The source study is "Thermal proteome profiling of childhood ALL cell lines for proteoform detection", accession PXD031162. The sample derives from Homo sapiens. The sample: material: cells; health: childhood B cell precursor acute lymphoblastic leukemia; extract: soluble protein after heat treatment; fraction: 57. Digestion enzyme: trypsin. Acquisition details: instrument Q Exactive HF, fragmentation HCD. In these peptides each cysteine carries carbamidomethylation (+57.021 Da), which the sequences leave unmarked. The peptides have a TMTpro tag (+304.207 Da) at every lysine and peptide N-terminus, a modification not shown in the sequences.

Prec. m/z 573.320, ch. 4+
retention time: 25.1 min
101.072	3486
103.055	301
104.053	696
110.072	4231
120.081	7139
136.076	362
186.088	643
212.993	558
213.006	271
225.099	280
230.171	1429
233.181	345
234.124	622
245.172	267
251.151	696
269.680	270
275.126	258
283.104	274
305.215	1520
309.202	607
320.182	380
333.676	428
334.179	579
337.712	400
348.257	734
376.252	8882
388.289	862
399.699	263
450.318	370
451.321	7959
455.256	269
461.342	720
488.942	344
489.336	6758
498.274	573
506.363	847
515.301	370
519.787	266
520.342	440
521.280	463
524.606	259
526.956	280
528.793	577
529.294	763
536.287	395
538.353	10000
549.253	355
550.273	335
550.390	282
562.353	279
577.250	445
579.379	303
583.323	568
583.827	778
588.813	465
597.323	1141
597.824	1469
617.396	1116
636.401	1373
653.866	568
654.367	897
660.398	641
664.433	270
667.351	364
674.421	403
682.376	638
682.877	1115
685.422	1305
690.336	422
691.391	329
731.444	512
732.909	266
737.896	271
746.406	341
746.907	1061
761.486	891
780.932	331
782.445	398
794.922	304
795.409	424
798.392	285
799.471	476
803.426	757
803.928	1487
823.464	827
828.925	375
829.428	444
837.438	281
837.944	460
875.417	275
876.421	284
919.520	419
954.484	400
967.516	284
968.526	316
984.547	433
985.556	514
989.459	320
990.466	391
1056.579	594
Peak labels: {"y1 +K": 451.321, "y2 +S": 538.353, "y2^2": 269.680, "y3 +F": 685.422, "y4 +N": 799.471, "y6 +GQ": 984.547, "y13^2": 837.438, "b1 +A": 376.252, "b2 +I": 489.336, "b3 +Q": 617.396, "b4 +G": 674.421, "b5 +G": 731.444, "b7 +TS": 919.520, "b8 +H": 1056.579, "b8^2": 528.793, "b9^2 +H": 597.323, "b10^2 +L": 653.866, "b11^2 +G": 682.376, "b11^3": 455.256, "b12^2 +Q": 746.406, "b13^2 +N": 803.426, "y2-H2O": 520.342, "y4-NH3": 782.445, "y6-NH3": 967.516, "y13-NH3^2": 828.925, "b8-H2O^2": 519.787, "b9-NH3^2": 588.813, "b12-NH3^2": 737.896, "a1": 348.257, "a2": 461.342, "QG internal": 186.088, "SH internal": 225.099, "HL internal": 251.151, "HH internal": 275.126, "imm Q": 101.072, "imm H": 110.072, "imm F": 120.081, "whole tag": 305.215, "b8^2 13C": 529.294, "b9^2 13C": 597.824, "b10^2 13C": 654.367, "y13-NH3^2 13C": 829.428, "y13^2 13C": 837.944, "y6-NH3 13C": 968.526, "y6 13C": 985.556}
Proposed peptides: {"AIQGGTSHHLGQNFSK": "99%"}
Modified residues: only the fixed ones
Chemical formula: C88[13C]14H162N26[15N]4O29
Intensity explained: 72%
Order not fixed by the main ion series: T6-S7